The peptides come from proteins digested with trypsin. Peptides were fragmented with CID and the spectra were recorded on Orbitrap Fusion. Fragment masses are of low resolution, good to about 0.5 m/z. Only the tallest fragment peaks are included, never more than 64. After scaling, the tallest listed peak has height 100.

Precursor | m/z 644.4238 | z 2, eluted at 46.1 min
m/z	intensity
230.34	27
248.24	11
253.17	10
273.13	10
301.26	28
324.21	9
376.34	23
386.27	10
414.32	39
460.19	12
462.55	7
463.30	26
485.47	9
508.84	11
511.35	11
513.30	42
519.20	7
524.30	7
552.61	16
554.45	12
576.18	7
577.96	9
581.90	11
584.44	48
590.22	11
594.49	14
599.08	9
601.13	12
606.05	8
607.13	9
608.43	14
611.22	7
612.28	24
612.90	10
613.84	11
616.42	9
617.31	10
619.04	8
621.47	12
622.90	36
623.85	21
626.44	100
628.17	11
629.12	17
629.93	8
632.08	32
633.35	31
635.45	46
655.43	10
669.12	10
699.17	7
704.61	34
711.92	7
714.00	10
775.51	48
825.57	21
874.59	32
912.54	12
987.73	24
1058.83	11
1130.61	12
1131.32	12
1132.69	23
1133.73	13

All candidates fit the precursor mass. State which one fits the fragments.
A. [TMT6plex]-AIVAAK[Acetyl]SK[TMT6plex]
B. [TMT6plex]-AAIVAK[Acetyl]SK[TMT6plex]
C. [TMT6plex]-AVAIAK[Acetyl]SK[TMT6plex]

Answer: A
Matched b and y ions: 14 for A, 11 for B and 10 for C.

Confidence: 0.99
Ions assigned:
y1 376.34
y2 463.30
y3 633.35
y4 704.61
y5 775.51
y6 874.59
y7 987.73
b1 301.26
b2 414.32
b3 513.30
b4 584.44
b5 655.43
b6 825.57
b7 912.54
y3-NH3 616.42
a2 386.27
a3 or y7-H2O²⁺ 485.47
precursor-H2O²⁺ 635.45